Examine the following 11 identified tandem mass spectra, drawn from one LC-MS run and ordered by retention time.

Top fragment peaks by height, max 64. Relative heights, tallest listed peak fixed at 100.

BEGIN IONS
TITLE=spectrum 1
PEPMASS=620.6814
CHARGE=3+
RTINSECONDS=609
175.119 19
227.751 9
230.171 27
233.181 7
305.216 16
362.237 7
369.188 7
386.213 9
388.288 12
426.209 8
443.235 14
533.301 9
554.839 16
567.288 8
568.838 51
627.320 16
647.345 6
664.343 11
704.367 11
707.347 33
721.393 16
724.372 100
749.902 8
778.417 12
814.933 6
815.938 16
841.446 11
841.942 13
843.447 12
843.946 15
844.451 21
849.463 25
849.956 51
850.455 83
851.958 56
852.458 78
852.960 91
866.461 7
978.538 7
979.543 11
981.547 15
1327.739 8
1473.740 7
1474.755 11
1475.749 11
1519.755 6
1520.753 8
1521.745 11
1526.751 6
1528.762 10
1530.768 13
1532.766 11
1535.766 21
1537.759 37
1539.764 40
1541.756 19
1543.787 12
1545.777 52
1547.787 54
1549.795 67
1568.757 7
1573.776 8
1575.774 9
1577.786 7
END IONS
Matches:
#1 [TMTpro]-GGNGGGK[TMTpro]PPSGPNR: 99%
Precursor error: -1.9 ppm
Identified fragments: 175.119 y1+, 386.213 y3+, 443.235 y4+, 627.320 y6+, 724.372 y7+, 1327.739 y11+, 721.393 y12++, 749.902 y13++, 362.237 b1+, 533.301 b3+, 647.345 b5+, 704.367 b6+, 568.838 b7++, 369.188 y3-NH3+, 426.209 y4-NH3+, 707.347 y7-NH3+, 305.216 whole tag

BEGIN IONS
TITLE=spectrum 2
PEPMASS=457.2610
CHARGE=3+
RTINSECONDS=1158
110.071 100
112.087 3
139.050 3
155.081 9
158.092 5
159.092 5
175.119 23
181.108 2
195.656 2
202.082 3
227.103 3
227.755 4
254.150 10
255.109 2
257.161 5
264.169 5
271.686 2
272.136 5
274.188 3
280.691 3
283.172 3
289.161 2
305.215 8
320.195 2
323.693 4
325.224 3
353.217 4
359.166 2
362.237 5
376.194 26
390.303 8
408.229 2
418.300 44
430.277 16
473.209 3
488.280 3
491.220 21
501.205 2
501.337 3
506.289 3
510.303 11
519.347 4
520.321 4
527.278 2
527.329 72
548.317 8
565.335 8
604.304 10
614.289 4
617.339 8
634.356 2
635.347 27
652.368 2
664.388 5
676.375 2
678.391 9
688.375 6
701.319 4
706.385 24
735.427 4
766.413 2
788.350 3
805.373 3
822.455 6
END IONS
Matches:
#1 [TMTpro]-GWSAHPGVVR: 99%
Precursor error: +1.8 ppm
Identified fragments: 175.119 y1+, 274.188 y2+, 430.277 y4+, 527.329 y5+, 264.169 y5++, 664.388 y6+, 735.427 y7+, 822.455 y8+, 362.237 b1+, 548.317 b2+, 635.347 b3+, 706.385 b4+, 158.092 y1-NH3+, 257.161 y2-NH3+, 510.303 y5-NH3+, 617.339 b3-H2O+, 688.375 b4-H2O+, 520.321 a2+, 678.391 a4+, 155.081 internal PG, 254.150 internal PGV, 353.217 internal PGVV, 110.071 imm H, 112.087 imm R-NH3, 159.092 imm W, 305.215 whole tag

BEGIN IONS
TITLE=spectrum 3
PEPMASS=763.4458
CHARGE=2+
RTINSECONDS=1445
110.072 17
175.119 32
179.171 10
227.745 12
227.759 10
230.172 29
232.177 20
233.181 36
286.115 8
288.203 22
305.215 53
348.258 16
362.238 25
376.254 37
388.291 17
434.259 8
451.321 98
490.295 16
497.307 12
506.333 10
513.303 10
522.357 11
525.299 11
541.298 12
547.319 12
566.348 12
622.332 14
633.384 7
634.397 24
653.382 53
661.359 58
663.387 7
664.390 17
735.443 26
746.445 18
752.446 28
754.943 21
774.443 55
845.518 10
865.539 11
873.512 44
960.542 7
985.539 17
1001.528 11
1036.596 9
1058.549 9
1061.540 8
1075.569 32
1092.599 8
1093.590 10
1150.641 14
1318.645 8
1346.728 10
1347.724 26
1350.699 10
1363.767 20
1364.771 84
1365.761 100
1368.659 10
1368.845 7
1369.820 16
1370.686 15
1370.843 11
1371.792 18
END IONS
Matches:
#1 [TMTpro]-ANGNLVSDK[TMTpro]: 99%
Precursor error: +0.9 ppm
Identified fragments: 451.321 y1+, 566.348 y2+, 653.382 y3+, 752.446 y4+, 865.539 y5+, 1036.596 y7+, 1150.641 y8+, 376.254 b1+, 490.295 b2+, 547.319 b3+, 661.359 b4+, 774.443 b5+, 873.512 b6+, 960.542 b7+, 1075.569 b8+, 1058.549 b8-NH3+, 348.258 a1+, 746.445 a5+, 845.518 a6+, 754.943 precursor-NH3++, 286.115 internal NGN, 305.215 whole tag

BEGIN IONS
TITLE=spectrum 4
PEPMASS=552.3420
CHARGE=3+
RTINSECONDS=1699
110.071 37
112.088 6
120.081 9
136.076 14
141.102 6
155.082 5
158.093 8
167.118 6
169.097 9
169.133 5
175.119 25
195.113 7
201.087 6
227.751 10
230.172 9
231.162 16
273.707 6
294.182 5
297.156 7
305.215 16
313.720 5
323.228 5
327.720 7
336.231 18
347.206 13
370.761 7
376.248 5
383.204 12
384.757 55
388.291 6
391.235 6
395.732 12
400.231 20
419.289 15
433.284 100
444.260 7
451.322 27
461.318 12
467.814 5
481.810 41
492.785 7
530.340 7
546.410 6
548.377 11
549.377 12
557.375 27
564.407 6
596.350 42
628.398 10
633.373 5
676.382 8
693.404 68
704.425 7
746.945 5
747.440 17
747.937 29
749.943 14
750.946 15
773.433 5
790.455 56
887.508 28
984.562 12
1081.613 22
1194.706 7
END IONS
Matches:
#1 [TMTpro]-RIPPPPPPVPAGR: 99%
Precursor error: +2.3 ppm
Identified fragments: 175.119 y1+, 400.231 y4+, 596.350 y6+, 693.404 y7+, 347.206 y7++, 790.455 y8+, 395.732 y8++, 887.508 y9+, 444.260 y9++, 984.562 y10+, 492.785 y10++, 1081.613 y11+, 1194.706 y12+, 461.318 b1+, 231.162 b1++, 336.231 b3++, 384.757 b4++, 433.284 b5++, 481.810 b6++, 530.340 b7++, 628.398 b9++, 158.093 y1-NH3+, 383.204 y4-NH3+, 676.382 y7-NH3+, 773.433 y8-NH3+, 557.375 b2-NH3+, 327.720 b3-NH3++, 376.248 b4-NH3++, 546.410 a2+, 141.102 internal PA-CO, 167.118 internal PP-CO, 169.097 internal PA, 195.113 internal PP, 294.182 internal PPV, 391.235 internal PPPV, 112.088 imm R-NH3, 305.215 whole tag

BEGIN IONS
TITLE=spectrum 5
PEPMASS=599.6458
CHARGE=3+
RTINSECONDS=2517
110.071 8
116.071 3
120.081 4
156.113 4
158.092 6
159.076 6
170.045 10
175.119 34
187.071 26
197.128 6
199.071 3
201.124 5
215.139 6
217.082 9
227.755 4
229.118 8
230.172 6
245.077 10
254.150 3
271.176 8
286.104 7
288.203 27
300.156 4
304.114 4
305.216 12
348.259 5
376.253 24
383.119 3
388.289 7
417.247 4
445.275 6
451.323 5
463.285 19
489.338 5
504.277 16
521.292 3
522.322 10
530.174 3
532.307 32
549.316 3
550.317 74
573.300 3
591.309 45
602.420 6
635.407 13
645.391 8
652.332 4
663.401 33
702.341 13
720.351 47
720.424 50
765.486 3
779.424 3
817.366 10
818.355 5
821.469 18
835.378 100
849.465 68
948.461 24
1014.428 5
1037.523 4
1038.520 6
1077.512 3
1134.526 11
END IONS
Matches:
#1 [TMTpro]-ASSLGEIDESSELR: 99%
Precursor error: +1.7 ppm
Identified fragments: 175.119 y1+, 288.203 y2+, 417.247 y3+, 504.277 y4+, 591.309 y5+, 720.351 y6+, 835.378 y7+, 948.461 y8+, 1077.512 y9+, 1134.526 y10+, 376.253 b1+, 463.285 b2+, 550.317 b3+, 663.401 b4+, 720.424 b5+, 849.465 b6+, 158.092 y1-NH3+, 271.176 y2-NH3+, 573.300 y5-H2O+, 702.341 y6-H2O+, 817.366 y7-H2O+, 818.355 y7-NH3+, 445.275 b2-H2O+, 532.307 b3-H2O+, 645.391 b4-H2O+, 348.259 a1+, 522.322 a3+, 635.407 a4+, 821.469 a6+, 159.076 internal GE-CO, 187.071 internal GE, 199.071 internal ES-H2O, 201.124 internal SL, 217.082 internal ES, 229.118 internal ID, 245.077 internal DE, 286.104 internal ESS-H2O, 300.156 internal LGE, 304.114 internal ESS, 305.216 whole tag

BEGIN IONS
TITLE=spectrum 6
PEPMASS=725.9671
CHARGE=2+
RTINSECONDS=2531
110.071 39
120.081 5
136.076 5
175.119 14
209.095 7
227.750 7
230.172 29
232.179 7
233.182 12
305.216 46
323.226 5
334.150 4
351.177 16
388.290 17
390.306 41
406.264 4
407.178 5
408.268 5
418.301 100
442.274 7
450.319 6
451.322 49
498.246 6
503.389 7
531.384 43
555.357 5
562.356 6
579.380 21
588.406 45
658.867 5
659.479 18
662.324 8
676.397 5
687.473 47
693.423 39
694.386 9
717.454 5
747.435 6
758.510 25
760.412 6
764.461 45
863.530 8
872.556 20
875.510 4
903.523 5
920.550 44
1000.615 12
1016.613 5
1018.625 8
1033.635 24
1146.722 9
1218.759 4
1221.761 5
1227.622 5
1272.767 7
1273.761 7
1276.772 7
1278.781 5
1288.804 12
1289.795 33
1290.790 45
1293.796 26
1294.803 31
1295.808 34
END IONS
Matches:
#1 [TMTpro]-LIGVANQK[TMTpro]: 99%
Precursor error: +2.2 ppm
Identified fragments: 451.322 y1+, 579.380 y2+, 693.423 y3+, 764.461 y4+, 863.530 y5+, 920.550 y6+, 1033.635 y7+, 418.301 b1+, 531.384 b2+, 588.406 b3+, 687.473 b4+, 758.510 b5+, 872.556 b6+, 1000.615 b7+, 562.356 y2-NH3+, 676.397 y3-NH3+, 747.435 y4-NH3+, 903.523 y6-NH3+, 1016.613 y7-NH3+, 390.306 a1+, 503.389 a2+, 659.479 a4+, 717.454 precursor-NH3++, 305.216 whole tag

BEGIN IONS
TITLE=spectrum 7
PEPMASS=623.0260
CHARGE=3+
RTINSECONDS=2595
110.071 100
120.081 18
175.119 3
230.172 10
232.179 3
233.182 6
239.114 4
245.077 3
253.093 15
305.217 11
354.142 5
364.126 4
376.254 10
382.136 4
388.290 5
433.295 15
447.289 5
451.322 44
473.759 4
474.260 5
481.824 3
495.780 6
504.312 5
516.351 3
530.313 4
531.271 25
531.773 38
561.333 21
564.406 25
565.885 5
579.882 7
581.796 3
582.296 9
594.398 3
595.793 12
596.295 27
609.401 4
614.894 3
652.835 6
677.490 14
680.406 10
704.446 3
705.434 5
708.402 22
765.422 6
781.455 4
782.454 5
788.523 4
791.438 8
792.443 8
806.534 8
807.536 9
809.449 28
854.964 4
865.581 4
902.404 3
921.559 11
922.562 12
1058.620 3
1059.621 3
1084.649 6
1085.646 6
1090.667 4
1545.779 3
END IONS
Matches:
#1 [TMTpro]-AAGGFTHDELLK[TMTpro]: 99%
Precursor error: +3.5 ppm
Identified fragments: 451.322 y1+, 564.406 y2+, 677.490 y3+, 806.534 y4+, 921.559 y5+, 1058.620 y6+, 376.254 b1+, 447.289 b2+, 504.312 b3+, 561.333 b4+, 708.402 b5+, 809.449 b6+, 473.759 b7++, 531.271 b8++, 595.793 b9++, 788.523 y4-H2O+, 791.438 b6-H2O+, 680.406 a5+, 781.455 a6+, 239.114 internal TH, 245.077 internal DE, 253.093 internal HD, 354.142 internal THD, 364.126 internal HDE-H2O, 382.136 internal HDE, 110.071 imm H, 120.081 imm F, 305.217 whole tag, 474.260 b7++ 13C, 807.536 y4+ 13C, 922.562 y5+ 13C, 1059.621 y6+ 13C

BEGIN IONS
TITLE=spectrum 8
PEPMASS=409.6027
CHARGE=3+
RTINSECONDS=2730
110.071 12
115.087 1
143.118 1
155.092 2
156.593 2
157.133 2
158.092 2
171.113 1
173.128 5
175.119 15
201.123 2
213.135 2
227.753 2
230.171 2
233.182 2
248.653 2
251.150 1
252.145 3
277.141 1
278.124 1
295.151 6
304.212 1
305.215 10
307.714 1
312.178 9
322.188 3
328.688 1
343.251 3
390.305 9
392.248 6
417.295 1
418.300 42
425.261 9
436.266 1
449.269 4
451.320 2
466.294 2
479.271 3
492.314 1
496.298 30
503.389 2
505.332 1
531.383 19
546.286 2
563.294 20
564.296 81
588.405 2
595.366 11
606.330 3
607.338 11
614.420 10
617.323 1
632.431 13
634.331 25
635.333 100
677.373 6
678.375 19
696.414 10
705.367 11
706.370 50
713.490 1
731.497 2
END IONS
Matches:
#1 [TMTpro]-LITVALHR: 99%
Precursor error: +2.6 ppm
Identified fragments: 175.119 y1+, 312.178 y2+, 156.593 y2++, 425.261 y3+, 213.135 y3++, 496.298 y4+, 248.653 y4++, 595.366 y5+, 696.414 y6+, 418.300 b1+, 531.383 b2+, 632.431 b3+, 731.497 b4+, 158.092 y1-NH3+, 295.151 y2-NH3+, 479.271 y4-NH3+, 614.420 b3-H2O+, 713.490 b4-H2O+, 390.305 a1+, 503.389 a2+, 322.188 internal ALH, 110.071 imm H, 305.215 whole tag

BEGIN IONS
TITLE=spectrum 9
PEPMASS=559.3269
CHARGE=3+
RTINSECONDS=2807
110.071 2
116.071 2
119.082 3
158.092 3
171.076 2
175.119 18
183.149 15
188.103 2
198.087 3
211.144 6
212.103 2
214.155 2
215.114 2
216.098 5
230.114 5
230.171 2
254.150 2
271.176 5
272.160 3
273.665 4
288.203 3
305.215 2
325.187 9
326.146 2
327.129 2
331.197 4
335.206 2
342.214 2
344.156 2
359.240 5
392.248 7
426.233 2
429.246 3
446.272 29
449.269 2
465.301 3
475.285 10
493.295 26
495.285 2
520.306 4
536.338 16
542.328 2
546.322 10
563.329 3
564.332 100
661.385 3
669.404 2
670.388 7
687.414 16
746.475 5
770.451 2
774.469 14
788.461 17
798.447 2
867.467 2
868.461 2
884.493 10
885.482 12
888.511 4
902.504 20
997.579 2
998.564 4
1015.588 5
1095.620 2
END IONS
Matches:
#1 [TMTpro]-STAPLNTQISALR: 99%
Precursor error: -0.0 ppm
Identified fragments: 175.119 y1+, 288.203 y2+, 359.240 y3+, 446.272 y4+, 687.414 y6+, 788.461 y7+, 902.504 y8+, 1015.588 y9+, 392.248 b1+, 493.295 b2+, 564.332 b3+, 661.385 b4+, 774.469 b5+, 888.511 b6+, 158.092 y1-NH3+, 271.176 y2-NH3+, 342.214 y3-NH3+, 429.246 y4-NH3+, 542.328 y5-NH3+, 669.404 y6-H2O+, 670.388 y6-NH3+, 335.206 y6-H2O++, 770.451 y7-H2O+, 884.493 y8-H2O+, 885.482 y8-NH3+, 997.579 y9-H2O+, 998.564 y9-NH3+, 1095.620 y10-NH3+, 475.285 b2-H2O+, 546.322 b3-H2O+, 465.301 a2+, 536.338 a3+, 746.475 a5+, 183.149 internal PL-CO, 188.103 internal NT-CO, 198.087 internal NT-H2O, 211.144 internal PL, 212.103 internal TQ-H2O, 216.098 internal NT, 230.114 internal TQ, 254.150 internal ISA-H2O, 272.160 internal ISA, 325.187 internal PLN, 326.146 internal NTQ-H2O, 344.156 internal NTQ, 426.233 internal PLNT, 305.215 whole tag

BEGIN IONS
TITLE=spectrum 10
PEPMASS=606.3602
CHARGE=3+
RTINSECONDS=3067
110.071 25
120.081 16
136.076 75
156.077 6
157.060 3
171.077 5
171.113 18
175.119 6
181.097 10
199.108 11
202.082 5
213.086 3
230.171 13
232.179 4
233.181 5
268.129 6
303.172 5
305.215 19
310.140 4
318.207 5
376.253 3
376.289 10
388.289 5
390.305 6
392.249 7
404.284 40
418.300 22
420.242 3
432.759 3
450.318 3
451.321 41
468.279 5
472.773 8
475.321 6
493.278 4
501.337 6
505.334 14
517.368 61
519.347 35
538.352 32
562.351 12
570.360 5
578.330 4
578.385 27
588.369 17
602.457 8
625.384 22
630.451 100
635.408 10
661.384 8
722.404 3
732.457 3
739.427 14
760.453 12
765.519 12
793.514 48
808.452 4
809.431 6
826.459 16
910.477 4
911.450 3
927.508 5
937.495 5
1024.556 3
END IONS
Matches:
#1 [TMTpro]-VILYPTSNSSK[TMTpro]: 99%
Precursor error: -0.2 ppm
Identified fragments: 451.321 y1+, 538.352 y2+, 625.384 y3+, 739.427 y4+, 826.459 y5+, 927.508 y6+, 1024.556 y7+, 404.284 b1+, 517.368 b2+, 630.451 b3+, 793.514 b4+, 722.404 y4-NH3+, 808.452 y5-H2O+, 809.431 y5-NH3+, 910.477 y6-NH3+, 376.289 a1+, 602.457 a3+, 765.519 a4+, 171.113 internal PT-CO, 181.097 internal PT-H2O, 199.108 internal PT, 202.082 internal SN, 136.076 imm Y, 305.215 whole tag

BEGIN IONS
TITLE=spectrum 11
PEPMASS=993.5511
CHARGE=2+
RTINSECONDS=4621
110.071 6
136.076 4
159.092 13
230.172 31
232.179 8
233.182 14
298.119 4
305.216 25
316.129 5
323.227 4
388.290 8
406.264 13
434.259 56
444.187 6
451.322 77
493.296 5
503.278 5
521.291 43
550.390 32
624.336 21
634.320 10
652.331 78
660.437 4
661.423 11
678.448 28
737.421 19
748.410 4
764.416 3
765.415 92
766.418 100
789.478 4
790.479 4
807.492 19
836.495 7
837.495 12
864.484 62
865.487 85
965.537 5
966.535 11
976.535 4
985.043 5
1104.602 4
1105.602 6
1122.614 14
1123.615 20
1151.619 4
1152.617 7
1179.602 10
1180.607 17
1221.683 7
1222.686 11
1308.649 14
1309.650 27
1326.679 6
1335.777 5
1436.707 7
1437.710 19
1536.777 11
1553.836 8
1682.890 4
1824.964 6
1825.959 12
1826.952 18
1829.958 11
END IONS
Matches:
#1 [TMTpro]-ESMLVEWEQVK[TMTpro]: 99%
Precursor error: +4.4 ppm
Identified fragments: 451.322 y1+, 550.390 y2+, 678.448 y3+, 807.492 y4+, 1122.614 y6+, 1221.683 y7+, 434.259 b1+, 521.291 b2+, 652.331 b3+, 765.415 b4+, 864.484 b5+, 1179.602 b7+, 1308.649 b8+, 1436.707 b9+, 660.437 y3-H2O+, 661.423 y3-NH3+, 789.478 y4-H2O+, 976.535 y5-NH3+, 1104.602 y6-H2O+, 503.278 b2-H2O+, 634.320 b3-H2O+, 406.264 a1+, 493.296 a2+, 624.336 a3+, 737.421 a4+, 836.495 a5+, 1151.619 a7+, 985.043 precursor-NH3++, 298.119 internal EW-H2O, 316.129 internal EW, 444.187 internal WEQ, 159.092 imm W, 305.216 whole tag, 790.479 y4-H2O+ 13C

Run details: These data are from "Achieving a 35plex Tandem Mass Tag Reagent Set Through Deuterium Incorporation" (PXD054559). Taxonomy: Homo sapiens. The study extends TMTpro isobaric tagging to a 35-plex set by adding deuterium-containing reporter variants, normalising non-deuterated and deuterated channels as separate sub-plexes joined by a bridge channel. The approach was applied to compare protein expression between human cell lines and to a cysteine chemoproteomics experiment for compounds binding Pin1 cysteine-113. The sample: material: cells. Protease used: trypsin. Ions fragmented via HCD.